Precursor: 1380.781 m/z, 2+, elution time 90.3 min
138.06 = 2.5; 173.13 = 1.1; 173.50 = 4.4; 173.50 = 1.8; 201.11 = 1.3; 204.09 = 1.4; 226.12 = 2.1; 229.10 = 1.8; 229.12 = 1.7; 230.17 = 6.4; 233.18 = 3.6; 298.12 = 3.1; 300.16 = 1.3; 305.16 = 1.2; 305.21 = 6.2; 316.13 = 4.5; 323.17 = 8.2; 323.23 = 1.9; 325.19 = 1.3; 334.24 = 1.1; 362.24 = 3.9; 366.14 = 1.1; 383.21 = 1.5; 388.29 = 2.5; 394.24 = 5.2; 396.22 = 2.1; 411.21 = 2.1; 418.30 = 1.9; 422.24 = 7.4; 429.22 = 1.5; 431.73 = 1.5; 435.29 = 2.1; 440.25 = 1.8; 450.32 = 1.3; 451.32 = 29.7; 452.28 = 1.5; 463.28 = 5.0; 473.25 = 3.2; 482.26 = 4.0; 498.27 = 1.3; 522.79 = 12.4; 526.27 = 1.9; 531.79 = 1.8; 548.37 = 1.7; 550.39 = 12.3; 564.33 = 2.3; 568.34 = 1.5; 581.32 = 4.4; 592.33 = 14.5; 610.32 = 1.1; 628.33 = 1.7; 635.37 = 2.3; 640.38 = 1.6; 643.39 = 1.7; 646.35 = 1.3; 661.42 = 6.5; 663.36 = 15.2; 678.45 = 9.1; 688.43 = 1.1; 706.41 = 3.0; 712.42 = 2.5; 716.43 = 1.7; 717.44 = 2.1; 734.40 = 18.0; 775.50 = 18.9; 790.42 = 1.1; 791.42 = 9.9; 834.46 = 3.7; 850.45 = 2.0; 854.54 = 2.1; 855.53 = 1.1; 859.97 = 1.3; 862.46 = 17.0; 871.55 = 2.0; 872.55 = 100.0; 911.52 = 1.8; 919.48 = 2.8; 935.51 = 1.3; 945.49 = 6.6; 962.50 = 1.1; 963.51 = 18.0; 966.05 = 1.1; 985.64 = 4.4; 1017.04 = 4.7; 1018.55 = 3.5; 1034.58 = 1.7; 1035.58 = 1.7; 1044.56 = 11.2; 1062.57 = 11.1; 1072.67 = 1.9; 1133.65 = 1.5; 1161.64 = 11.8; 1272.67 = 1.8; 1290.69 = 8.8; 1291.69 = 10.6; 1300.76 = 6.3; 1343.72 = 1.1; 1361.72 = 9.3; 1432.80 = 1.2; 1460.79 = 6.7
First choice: [TMTpro]-GTEAAGATVVEAVPMSLPPQVK[TMTpro] 99%
Modified residues: a TMTpro tag on the N-terminus and a TMTpro tag on K22; Source protein: Alpha-1-antiproteinase (Serpina1, P17475); Residues: 362-383; Neutral mass: 2759.547 Da; Stretches of unproven order: P14-M15
Ion assignments:
ion	m/z
y1+	451.32
y2+	550.39
y3+	678.45
y4+	775.50
y5+	872.55
y6+	985.64
y7+	1072.67
y9+	1300.76
b1+	362.24
b2+	463.28
b3+	592.33
b4+	663.36
b5+	734.40
b6+	791.42
b7+	862.46
b8+	963.51
b9+	1062.57
b10+	1161.64
b11+	1290.69
b12+	1361.72
b13+	1460.79
y3-NH3+	661.42
y5-NH3+	855.53
b8-H2O+	945.49
b9-H2O+	1044.56
b11-H2O+	1272.67
b12-H2O+	1343.72
a1+	334.24
a2+	435.29
a3+	564.33
a4+	635.37
a5+	706.41
a7+	834.46
a8+	935.51
a9+	1034.58
a10+	1133.65
a13+	1432.80
internal PM-CO	201.11
internal PQ	226.12
internal PM	229.10
internal VE	229.12
internal PMS-H2O	298.12
internal VEA	300.16
internal PMS	316.13
internal PPQ	323.17
internal PQV	325.19
internal PPQV	422.24
internal PMSL	429.22
internal PMSLP	526.27
whole tag	305.21
a9+ isotope	1035.58
b11+ isotope	1291.69

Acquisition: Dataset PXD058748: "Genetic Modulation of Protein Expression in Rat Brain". Species of origin: Rattus norvegicus. Recorded for this sample: material: whole brain. The proteins had been digested by trypsin. Mass spectrometer Orbitrap Fusion, fragmentation HCD.